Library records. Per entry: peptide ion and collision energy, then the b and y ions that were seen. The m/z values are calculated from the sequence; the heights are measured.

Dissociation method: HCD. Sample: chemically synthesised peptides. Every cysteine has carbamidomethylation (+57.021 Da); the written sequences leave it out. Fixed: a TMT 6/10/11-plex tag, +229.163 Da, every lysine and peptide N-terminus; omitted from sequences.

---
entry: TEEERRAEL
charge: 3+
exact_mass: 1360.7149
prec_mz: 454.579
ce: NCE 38
mzs: [132.102, 322.696, 331.218, 387.217, 437.727, 451.738, 460.260, 488.283, 515.778, 516.259, 589.303, 718.346]
intensities: [26, 31, 30, 100, 9, 20, 73, 8, 3, 8, 77, 14]
ann: ["y1", "y5^2", "b1", "y6^2", "b5^2", "y7^2", "b2", "y4", "b6^2", "y8^2", "b3", "b4"]

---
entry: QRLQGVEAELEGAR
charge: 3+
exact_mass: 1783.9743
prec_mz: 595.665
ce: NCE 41
mzs: [175.119, 246.156, 257.669, 303.178, 314.211, 358.229, 378.240, 406.751, 432.220, 456.285, 514.330, 520.806, 545.304, 556.325, 620.846, 627.414, 674.347, 677.388, 714.384, 741.909, 745.384, 770.420, 805.939, 812.494, 874.427, 911.562, 973.495, 1030.516, 1040.605, 1111.642, 1158.575, 1240.685, 1271.659]
intensities: [84, 5, 21, 71, 6, 18, 7, 19, 20, 15, 4, 56, 45, 41, 100, 8, 21, 21, 4, 11, 47, 11, 9, 5, 40, 3, 10, 29, 10, 5, 8, 11, 9]
ann: ["y1", "y2", "b2^2", "y3", "b3^2", "b1", "b4^2", "b5^2", "y4", "b6^2", "b2", "b7^2", "y5", "b8^2", "b9^2", "b3", "y6", "b10^2", "y13^2", "b11^2", "y7", "b12^2", "b13^2", "b5", "y8", "b6", "y9", "y10", "b7", "b8", "y11", "b9", "y12"]

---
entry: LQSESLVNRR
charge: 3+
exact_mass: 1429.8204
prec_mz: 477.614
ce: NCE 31
mzs: [166.114, 175.119, 223.135, 272.669, 329.211, 331.220, 343.254, 372.727, 437.249, 445.263, 471.313, 480.765, 544.331, 544.794, 558.345, 628.862, 657.415, 687.387, 744.448, 774.419, 887.504, 960.522, 986.572, 1100.615]
intensities: [3, 35, 2, 7, 7, 1, 13, 100, 2, 12, 28, 4, 11, 13, 25, 33, 3, 56, 6, 41, 16, 1, 4, 4]
ann: ["y2^2", "y1", "y3^2", "y4^2", "y5^2", "y2", "b1", "y6^2", "y7^2", "y3", "b2", "y8^2", "y4", "y9^2", "b3", "b9^2", "y5", "b4", "y6", "b5", "b6", "y8", "b7", "b8"]

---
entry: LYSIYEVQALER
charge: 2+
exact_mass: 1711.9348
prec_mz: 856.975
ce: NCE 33
mzs: [175.119, 304.162, 343.254, 417.246, 488.283, 506.318, 593.350, 616.341, 706.434, 715.410, 844.452, 869.497, 998.540, 1007.516, 1097.608, 1120.600, 1207.632, 1225.667, 1296.704, 1370.695, 1409.788, 1538.830]
intensities: [66, 5, 100, 5, 8, 44, 33, 8, 32, 28, 11, 20, 34, 24, 16, 11, 26, 9, 7, 35, 3, 4]
ann: ["y1", "y2", "b1", "y3", "y4", "b2", "b3", "y5", "b4", "y6", "y7", "b5", "b6", "y8", "b7", "y9", "y10", "b8", "b9", "y11", "b10", "b11"]

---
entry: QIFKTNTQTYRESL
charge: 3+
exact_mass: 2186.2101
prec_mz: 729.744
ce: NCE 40
mzs: [120.081, 132.102, 219.134, 358.229, 471.313, 488.323, 504.278, 538.847, 595.869, 618.381, 646.392, 667.341, 710.422, 760.945, 768.389, 785.425, 842.477, 858.960, 896.447, 915.502, 997.495, 1111.538, 1212.585]
intensities: [8, 13, 7, 100, 52, 26, 8, 11, 26, 19, 19, 9, 22, 14, 9, 6, 4, 10, 9, 12, 10, 8, 10]
ann: ["imm(F)", "y1", "y2", "b1", "b2", "b4^2", "y4", "b5^2", "b6^2", "b3", "b7^2", "y5", "b8^2", "b9^2", "y6", "y11^2", "b10^2", "y12^2", "y7", "y13^2", "y8", "y9", "y10"]

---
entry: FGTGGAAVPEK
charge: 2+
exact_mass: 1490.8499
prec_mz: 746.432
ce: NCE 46
mzs: [376.276, 377.239, 434.260, 505.318, 535.308, 592.329, 602.371, 649.351, 701.440, 720.388, 772.477, 791.425, 890.493]
intensities: [82, 46, 32, 15, 18, 18, 93, 63, 8, 100, 2, 58, 7]
ann: ["y1", "b1", "b2", "y2", "b3", "b4", "y3", "b5", "y4", "b6", "y5", "b7", "b8"]

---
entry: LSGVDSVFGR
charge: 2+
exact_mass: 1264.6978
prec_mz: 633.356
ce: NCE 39
mzs: [175.119, 232.140, 343.254, 379.209, 430.286, 478.277, 487.308, 565.309, 586.376, 680.336, 701.403, 779.405, 788.435, 836.426, 887.504, 923.458, 1034.572, 1091.593]
intensities: [36, 7, 30, 7, 13, 4, 12, 100, 12, 6, 56, 3, 34, 11, 23, 32, 6, 10]
ann: ["y1", "y2", "b1", "y3", "b2", "y4", "b3", "y5", "b4", "y6", "b5", "y7", "b6", "y8", "b7", "y9", "b8", "b9"]

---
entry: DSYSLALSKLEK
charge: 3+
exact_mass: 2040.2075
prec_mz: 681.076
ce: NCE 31
mzs: [345.197, 376.276, 432.229, 488.334, 505.318, 531.850, 588.392, 595.292, 618.402, 623.910, 682.325, 712.414, 723.968, 768.956, 795.409, 805.500, 833.477, 849.016, 866.446, 975.660, 979.530, 1062.692, 1066.562, 1175.776, 1246.813]
intensities: [64, 84, 24, 27, 47, 68, 56, 24, 54, 48, 21, 82, 55, 58, 33, 39, 89, 100, 53, 10, 30, 25, 12, 11, 6]
ann: ["b1", "y1", "b2", "y4^2", "y2", "y5^2", "y6^2", "b3", "y3", "y7^2", "b4", "b9^2", "y9^2", "b10^2", "b5", "y10^2", "b11^2", "y11^2", "b6", "y4", "b7", "y5", "b8", "y6", "y7"]

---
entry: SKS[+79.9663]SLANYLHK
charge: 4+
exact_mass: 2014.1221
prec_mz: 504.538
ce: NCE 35
mzs: [257.171, 313.713, 317.202, 337.734, 376.276, 395.245, 421.233, 452.266, 464.749, 487.785, 513.335, 521.291, 556.810, 587.843, 613.831, 626.419, 695.363, 751.905]
intensities: [62, 7, 2, 3, 60, 3, 2, 2, 2, 2, 100, 14, 16, 3, 61, 12, 22, 4]
ann: ["y2^2", "y3^2", "b1", "b2^2", "y1", "y4^2", "b3^2", "y5^2", "b4^2", "y6^2", "y2", "b5^2", "b6^2", "y8^2", "b7^2", "y3", "b8^2", "b9^2"]

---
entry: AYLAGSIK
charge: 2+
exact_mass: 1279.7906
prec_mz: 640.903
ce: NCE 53
mzs: [301.207, 376.276, 464.271, 489.360, 577.355, 633.413, 648.392, 704.450, 705.413, 792.445]
intensities: [100, 23, 61, 4, 19, 7, 10, 6, 9, 3]
ann: ["b1", "y1", "b2", "y2", "b3", "y4", "b4", "y5", "b5", "b6"]